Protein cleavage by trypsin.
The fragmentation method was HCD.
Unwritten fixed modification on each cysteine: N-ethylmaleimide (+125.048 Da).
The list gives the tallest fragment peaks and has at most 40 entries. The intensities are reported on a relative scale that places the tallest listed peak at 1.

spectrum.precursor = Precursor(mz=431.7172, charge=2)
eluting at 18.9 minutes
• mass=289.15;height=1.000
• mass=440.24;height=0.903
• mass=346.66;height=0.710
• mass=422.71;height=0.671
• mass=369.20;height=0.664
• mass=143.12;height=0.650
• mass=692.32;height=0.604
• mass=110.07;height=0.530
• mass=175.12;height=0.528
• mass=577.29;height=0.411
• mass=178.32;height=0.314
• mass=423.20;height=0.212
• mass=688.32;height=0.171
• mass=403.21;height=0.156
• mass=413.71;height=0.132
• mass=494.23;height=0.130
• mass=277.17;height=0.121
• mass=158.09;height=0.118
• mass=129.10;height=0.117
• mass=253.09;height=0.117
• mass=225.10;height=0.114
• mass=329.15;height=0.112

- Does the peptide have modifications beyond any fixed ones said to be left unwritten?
  No.

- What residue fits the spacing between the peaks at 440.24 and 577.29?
  The interval measures 137.05 and matches histidine (H), residue mass 137.06.

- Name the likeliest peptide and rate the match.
  1. GLDHAGHR | firm

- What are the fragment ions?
  imm. H: 110.07
a2: 143.12
y1-NH3: 158.09
y1: 175.12
int DH-CO: 225.10
int DH: 253.09
y5^2+: 289.15
y6^2+: 346.66
y3: 369.20
y7^2+: 403.21
precursor-H2O^2+: 422.71
b4: 423.20
y4: 440.24
b5: 494.23
y5: 577.29
b7: 688.32
y6: 692.32

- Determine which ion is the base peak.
  The peak at m/z 289.15 is the ion y5^2+, which here means the last 5 residues (HAGHR), charge 2+.

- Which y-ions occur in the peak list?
  y1, y3, y4, y5, y6 and y7.

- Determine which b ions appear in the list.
  b4, b5 and b7.

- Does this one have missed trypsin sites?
  None present.